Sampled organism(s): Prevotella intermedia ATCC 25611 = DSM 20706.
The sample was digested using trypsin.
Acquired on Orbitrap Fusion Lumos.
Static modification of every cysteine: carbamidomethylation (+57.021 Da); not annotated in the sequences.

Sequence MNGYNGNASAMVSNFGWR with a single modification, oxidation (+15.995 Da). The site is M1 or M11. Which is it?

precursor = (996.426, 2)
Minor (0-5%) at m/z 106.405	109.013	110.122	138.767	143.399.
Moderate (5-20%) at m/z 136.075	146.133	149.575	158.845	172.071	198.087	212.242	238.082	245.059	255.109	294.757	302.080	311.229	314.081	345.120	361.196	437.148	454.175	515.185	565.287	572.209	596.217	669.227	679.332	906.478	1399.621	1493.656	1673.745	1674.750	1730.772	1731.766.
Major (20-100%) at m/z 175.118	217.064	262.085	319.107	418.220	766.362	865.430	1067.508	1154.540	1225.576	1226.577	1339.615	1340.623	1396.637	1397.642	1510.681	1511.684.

Modification site M1, peptide M(ox)NGYNGNASAMVSNFGWR. Putting the modification on M1 matches y10 at 1154.540, y11 at 1225.576 and y13 at 1396.637; putting it on M11 does not.

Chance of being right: 0.99
Marked peaks:
1154.540 → y10
766.362 → y6
1397.642 → y13 M+1
1396.637 → y13
1511.684 → y14 M+1
1226.577 → y11 M+1
865.430 → y7
1225.576 → y11
262.085 → b2
319.107 → b3
1067.508 → y9
1510.681 → y14
175.118 → y1
1340.623 → y12 M+1
418.220 → y3
1339.615 → y12
679.332 → y5
302.080 → b3-NH3
1731.766 → y16 M+1
565.287 → y4
1674.750 → y15 M+1
136.075 → imm Y
1730.772 → y16
1673.745 → y15
596.217 → b5
245.059 → b2-NH3
1493.656 → y14-NH3
198.087 → b2-CH4SO
361.196 → y2
255.109 → b3-CH4SO
172.071 → int. NG